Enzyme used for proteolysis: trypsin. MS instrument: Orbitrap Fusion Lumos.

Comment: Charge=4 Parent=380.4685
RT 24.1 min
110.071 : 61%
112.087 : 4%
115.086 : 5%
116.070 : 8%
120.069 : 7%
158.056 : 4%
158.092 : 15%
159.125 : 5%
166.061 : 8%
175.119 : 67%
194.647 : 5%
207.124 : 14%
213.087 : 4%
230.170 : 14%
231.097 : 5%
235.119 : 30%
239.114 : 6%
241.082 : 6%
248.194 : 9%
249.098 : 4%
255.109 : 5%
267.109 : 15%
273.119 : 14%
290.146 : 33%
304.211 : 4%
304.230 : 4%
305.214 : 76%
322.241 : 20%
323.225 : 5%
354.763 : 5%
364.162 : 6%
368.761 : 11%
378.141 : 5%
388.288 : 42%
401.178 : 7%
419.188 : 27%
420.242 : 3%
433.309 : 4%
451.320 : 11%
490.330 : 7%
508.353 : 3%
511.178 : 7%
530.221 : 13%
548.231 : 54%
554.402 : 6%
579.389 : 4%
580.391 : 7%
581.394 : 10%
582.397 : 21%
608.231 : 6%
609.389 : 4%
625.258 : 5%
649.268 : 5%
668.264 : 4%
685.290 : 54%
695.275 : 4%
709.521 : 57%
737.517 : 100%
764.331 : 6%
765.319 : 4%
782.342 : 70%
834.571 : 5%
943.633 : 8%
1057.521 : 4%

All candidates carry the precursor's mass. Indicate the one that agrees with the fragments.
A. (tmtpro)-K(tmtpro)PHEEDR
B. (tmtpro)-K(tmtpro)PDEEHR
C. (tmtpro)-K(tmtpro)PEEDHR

Choice A ((tmtpro)-K(tmtpro)PHEEDR). Ion types: b and y; matched: 8 for A, 5 for B and 5 for C.

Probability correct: 0.99
Ions assigned:
m/z 110.07: immonium H
m/z 112.09: immonium R-17
m/z 158.09: y1-17
m/z 175.12: y1
m/z 207.12: PH-28 internal
m/z 235.12: PH internal
m/z 239.11: HE-28 internal
m/z 249.10: HE-18 internal
m/z 267.11: HE internal
m/z 273.12: y2-17
m/z 290.15: y2
m/z 305.21: cleaved tag
m/z 364.16: PHE internal
m/z 401.18: y3-18
m/z 419.19: y3
m/z 511.18: HEED internal
m/z 530.22: y4-18
m/z 548.23: y4
m/z 608.23: PHEED internal
m/z 668.26: y5-17
m/z 685.29: y5
m/z 709.52: a1
m/z 737.52: b1
m/z 764.33: y6-18
m/z 765.32: y6-17
m/z 782.34: y6
m/z 834.57: b2
m/z 943.63: a3